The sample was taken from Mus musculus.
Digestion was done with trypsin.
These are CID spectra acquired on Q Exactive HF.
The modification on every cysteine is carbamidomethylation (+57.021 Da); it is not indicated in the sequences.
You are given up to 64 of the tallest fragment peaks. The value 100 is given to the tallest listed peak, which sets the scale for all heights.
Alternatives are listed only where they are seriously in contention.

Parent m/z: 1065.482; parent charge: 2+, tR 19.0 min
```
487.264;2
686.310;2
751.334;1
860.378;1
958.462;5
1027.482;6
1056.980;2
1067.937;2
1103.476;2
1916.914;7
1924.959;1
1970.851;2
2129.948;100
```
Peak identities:
487.26,y5
1027.48,y10
686.31,b8
860.38,b10 +SS
1103.48,b12 +GW
2129.95,p
Possible identities: {"SPAAGSSQSSGWPNDVDAGSPR": "about even, 60%", "another sequence or form": "about even, 40%"}